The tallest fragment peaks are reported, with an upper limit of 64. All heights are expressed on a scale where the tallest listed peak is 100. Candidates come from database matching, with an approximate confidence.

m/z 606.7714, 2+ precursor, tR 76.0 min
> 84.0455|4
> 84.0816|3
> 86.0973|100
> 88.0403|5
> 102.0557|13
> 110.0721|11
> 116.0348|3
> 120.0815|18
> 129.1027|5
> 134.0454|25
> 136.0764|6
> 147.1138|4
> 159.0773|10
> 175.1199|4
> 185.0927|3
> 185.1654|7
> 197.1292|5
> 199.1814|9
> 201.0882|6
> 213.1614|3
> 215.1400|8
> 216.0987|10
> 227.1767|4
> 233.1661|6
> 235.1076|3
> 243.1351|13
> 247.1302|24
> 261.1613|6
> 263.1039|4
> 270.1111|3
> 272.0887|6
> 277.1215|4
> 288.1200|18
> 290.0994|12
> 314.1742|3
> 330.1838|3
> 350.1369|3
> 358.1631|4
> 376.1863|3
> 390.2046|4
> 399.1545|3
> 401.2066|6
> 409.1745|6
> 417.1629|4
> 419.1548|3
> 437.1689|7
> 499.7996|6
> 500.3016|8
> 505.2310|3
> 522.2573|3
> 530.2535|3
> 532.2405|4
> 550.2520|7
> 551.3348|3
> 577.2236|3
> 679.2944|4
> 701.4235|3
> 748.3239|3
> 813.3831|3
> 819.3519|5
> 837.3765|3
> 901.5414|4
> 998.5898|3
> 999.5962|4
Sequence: SSDFLESAELD 99%
PTMs: none
Elemental formula: C51H77N11O23
Explained intensity: 74%
Backbone bonds with an ion: 6 of 10
Protein: Receptor-interacting serine/threonine-protein kinase 1 (RIPK1, Q13546)
Protein positions: 14-24
Peptide ends: one end was not made by the enzyme
Order not fixed by the main ion series: S1-D3, S7-E9
Assigned peaks: L/I immonium (86.10); y(1) (134.05); y(2) (247.13); F immonium (120.08); internal ESA (288.12); internal LE (243.14); E immonium (102.06); b(3) (290.10); internal SA (159.08); internal LE-CO (215.14); b(4) (437.17); b(5) (550.25); internal LESA (401.21); internal AE (201.09); b(3)-H2O (272.09); a(4) (409.17); internal FL (261.16); internal FL-CO (233.17); D immonium (88.04); b(8)-H2O (819.35); internal ESAE (417.16); b(6) (679.29); y(3)-H2O (358.16); b(5)-H2O (532.24); E-H2O immonium (84.05); internal DF (263.10); internal FLE (390.20); internal SDF (350.14); a(5) (522.26); internal DFLE (505.23); y(1)-H2O (116.03); internal DF-CO (235.11); internal DFL (376.19); b(7)-H2O (748.32); internal ESA-H2O (270.11); internal AEL (314.17); b(4)-H2O (419.15)

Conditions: Organism(s): Homo sapiens. The sample: strain: HEK293T; material: cells; genotype: overexpression of Flag-tagged human RIPK1; treatment: anti-Flag pull-down of Flag-RIPK1; extract: anti-Flag immunoprecipitate, in-gel tryptic digest. Proteins were digested with trypsin. The spectra come from Orbitrap Fusion, and fragmentation was by HCD.